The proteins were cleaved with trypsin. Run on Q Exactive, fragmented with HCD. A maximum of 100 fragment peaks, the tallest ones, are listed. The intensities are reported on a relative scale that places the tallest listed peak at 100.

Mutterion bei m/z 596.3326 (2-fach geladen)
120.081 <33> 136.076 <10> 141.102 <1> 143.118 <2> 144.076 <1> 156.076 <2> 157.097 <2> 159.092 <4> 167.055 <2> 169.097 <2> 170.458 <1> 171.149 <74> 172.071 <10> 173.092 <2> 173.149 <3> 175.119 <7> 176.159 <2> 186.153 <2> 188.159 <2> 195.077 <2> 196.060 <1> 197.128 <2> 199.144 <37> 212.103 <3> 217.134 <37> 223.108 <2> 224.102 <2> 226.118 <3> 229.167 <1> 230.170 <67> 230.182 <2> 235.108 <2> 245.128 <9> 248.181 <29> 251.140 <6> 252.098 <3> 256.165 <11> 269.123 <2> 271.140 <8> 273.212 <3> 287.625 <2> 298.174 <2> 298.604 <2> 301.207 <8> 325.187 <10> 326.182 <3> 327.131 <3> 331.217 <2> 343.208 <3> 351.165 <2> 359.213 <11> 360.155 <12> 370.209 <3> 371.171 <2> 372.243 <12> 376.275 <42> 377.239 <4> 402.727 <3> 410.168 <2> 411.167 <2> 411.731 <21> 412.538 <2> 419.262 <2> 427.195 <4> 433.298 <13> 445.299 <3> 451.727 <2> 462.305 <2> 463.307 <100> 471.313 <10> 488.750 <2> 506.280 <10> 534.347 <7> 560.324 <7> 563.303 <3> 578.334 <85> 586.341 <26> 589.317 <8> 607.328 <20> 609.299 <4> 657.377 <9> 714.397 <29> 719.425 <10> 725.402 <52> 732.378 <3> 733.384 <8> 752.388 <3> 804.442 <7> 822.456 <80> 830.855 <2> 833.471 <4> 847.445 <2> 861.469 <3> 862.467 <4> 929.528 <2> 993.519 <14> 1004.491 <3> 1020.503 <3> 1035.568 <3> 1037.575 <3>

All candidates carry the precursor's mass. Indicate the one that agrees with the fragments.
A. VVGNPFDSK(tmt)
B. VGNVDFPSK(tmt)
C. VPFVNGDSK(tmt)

The answer is VVGNPFDSK(tmt), option A. Ion types: b and y; matched: 10 for A, 8 for B and 4 for C.

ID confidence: 0.99
Annotation:
ion	m/z
immonium F	120.081
int. GN-CO	144.076
int. VG	157.097
a2	171.149
int. GN	172.071
b2	199.144
int. NP	212.103
int. PF-CO	217.134
intact tag	230.170
int. PF	245.128
b3	256.165
int. GNP	269.123
int. VGN	271.140
int. PFD	360.155
b4	370.209
y1	376.275
y5-H2O²⁺	402.727
y5²⁺	411.731
y2-H2O	445.299
y2	463.307
y7-NH3²⁺	488.750
y3-H2O	560.324
y3	578.334
y4	725.402
y5-H2O	804.442
y5	822.456
y7	993.519